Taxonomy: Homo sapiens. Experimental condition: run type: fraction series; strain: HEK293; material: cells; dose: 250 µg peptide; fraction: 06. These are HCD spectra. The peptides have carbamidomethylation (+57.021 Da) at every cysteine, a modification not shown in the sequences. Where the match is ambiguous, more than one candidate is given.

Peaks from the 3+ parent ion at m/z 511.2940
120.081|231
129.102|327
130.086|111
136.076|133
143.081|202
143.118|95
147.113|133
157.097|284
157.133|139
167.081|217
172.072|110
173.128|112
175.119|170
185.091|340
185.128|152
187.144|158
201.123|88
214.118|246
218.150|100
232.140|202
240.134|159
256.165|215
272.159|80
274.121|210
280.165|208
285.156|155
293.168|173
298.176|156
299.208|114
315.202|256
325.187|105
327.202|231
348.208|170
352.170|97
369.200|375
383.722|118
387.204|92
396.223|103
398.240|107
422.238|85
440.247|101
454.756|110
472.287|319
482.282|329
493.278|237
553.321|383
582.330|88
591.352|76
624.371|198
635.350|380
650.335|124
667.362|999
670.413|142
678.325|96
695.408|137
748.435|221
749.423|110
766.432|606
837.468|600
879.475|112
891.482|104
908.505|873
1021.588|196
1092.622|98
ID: PSIAAAIAAVNALHGR - 0.99
Molecular formula: C67H114N22O19
Monoisotopic mass: 1530.8631 Da
From protein: RNA-binding protein 39 (RBM39, Q14498)
Residues: 479-494
Labelled peaks: 175.12 y1; 232.14 y2; 369.20 y3; 482.28 y4; 553.32 y5; 667.36 y6; 383.72 y7^2; 837.47 y8; 908.51 y9; 454.76 y9^2; 1021.59 y10; 1092.62 y11; 582.33 y12^2; 185.09 b2; 298.18 b3; 440.25 b5; 624.37 b7; 695.41 b8; 352.17 y3-17; 650.34 y6-17; 891.48 y9-17; 167.08 b2-18; 280.17 b3-18; 422.24 b5-18; 493.28 b6-18; 748.44 b9-18; 157.10 a2; 766.43 parent^2; 143.08 int(AA); 157.13 int(IA-28); 173.13 int(SI-28); 185.13 int(IA); 201.12 int(SI); 214.12 int(VN); 256.17 int(IAA); 272.16 int(SIA); 285.16 int(AVN); 327.20 int(IAAA); 398.24 int(VNAL)